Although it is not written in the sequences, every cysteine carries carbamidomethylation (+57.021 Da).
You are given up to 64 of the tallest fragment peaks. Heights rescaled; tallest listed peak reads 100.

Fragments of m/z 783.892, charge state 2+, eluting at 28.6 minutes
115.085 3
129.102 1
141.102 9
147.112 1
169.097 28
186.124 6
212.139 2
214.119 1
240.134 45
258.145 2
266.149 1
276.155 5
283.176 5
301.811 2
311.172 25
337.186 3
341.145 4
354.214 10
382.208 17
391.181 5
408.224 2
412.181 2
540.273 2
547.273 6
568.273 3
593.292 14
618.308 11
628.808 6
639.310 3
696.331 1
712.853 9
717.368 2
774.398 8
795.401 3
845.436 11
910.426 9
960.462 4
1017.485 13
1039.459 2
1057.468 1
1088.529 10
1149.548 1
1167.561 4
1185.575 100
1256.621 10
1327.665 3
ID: AAPAAPAGDAGVAGVDEK
ID confidence: high
Other contenders: none found
Modified residues: none; Matched intensity: 90%; Backbone bonds with an ion: 14 of 17; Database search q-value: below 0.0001; Source protein: Uncharacterized protein (SMACR_06971, A0A8S8ZK72); Location: 51-68; Species: Sordaria macrospora; Observed mass: 1565.769 Da
Explained peaks:
a2: 115.085
y1-H2O: 129.102
int(AP-CO): 141.102
y1: 147.112
int(AP): 169.097
a3: 212.139
b3: 240.134
y2-H2O: 258.145
y2: 276.155
a4: 283.176
b4: 311.172
int(PAAP): 337.186
int(PAGD): 341.145
a5: 354.214
b5: 382.208
y3: 391.181
int(PAAPA): 408.224
int(PAGDA): 412.181
y5: 547.273
y13²⁺: 593.292
y6: 618.308
y14²⁺: 628.808
y16²⁺: 712.853
y8: 774.398
y9: 845.436
y10: 960.462
y11: 1017.485
y12: 1088.529
y13-H2O: 1167.561
y13: 1185.575
y14: 1256.621

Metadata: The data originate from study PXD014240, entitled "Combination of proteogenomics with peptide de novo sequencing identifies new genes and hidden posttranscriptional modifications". The sample analysed here came from Sordaria macrospora. Conditions of this sample: strain: R19027 (wild type); genotype: wild type; genome: PRJNA391581; material: mycelium; time: 7 days; medium: BMM liquid medium; method: trypsin digestion, pH 8. The peptides come from proteins digested with trypsin.